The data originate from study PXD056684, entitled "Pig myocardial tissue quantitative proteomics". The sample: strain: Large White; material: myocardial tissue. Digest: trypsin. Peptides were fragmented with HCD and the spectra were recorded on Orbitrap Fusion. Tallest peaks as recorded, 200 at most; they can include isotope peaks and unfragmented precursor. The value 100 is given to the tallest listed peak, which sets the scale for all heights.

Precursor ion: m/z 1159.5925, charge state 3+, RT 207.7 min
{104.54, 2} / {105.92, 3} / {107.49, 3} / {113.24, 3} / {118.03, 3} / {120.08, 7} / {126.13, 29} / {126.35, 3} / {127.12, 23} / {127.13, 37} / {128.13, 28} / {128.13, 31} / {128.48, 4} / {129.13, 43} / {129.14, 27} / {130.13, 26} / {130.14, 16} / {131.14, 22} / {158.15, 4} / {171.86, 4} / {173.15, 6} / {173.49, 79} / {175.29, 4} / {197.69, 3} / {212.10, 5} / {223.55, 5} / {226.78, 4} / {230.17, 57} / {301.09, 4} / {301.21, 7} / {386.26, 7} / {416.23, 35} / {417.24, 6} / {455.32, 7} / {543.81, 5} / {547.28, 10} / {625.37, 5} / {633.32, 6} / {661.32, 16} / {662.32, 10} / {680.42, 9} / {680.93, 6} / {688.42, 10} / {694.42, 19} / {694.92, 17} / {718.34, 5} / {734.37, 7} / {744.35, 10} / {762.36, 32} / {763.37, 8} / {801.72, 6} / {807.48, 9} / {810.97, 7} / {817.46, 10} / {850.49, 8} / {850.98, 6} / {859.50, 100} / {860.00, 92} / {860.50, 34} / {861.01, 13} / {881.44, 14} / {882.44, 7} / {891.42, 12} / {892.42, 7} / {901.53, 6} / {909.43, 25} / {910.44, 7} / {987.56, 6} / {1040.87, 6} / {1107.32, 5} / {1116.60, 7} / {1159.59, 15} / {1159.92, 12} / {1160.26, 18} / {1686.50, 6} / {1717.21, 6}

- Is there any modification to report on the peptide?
  Yes, this peptide has a TMT 6/10/11-plex tag on the N-terminus, a TMT 6/10/11-plex tag on K15 and a TMT 6/10/11-plex tag on K21.

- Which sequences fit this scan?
    (tmt)-ADMNTFPNFTFEDPK(tmt)FEAVEK(tmt)PQS (secure, 99%)

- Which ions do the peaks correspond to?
  120.08 imm F, 126.13 reporter ion, 127.12 reporter ion, 127.13 reporter ion, 128.13 reporter ion, 128.13 reporter ion, 129.13 reporter ion, 129.14 reporter ion, 130.13 reporter ion, 130.14 reporter ion, 131.14 reporter ion, 212.10 PN internal, 230.17 cleaved tag, 301.21 b1, 416.23 b2, 417.24 b2 iso1, 455.32 PK(tmt) internal, 547.28 b3, 633.32 a4, 661.32 b4, 662.32 b4 iso1, 688.42 y4, 734.37 a5, 744.35 b5-H2O, 762.36 b5, 763.37 b5 iso1, 810.97 y10²⁺, 817.46 y5, 850.49 y11-H2O²⁺, 850.98 y11-NH3²⁺, 859.50 y11²⁺, 860.00 y11²⁺ iso1, 860.50 y11²⁺ iso2, 861.01 y11²⁺ iso3, 881.44 a6, 882.44 a6 iso1, 891.42 b6-H2O, 892.42 b6-H2O iso1, 901.53 PK(tmt)FEAV internal, 909.43 b6, 910.44 b6 iso1, 987.56 y7, 1116.60 y8, 1159.59 precursor³⁺, 1159.92 precursor³⁺ iso1, 1160.26 precursor³⁺ iso2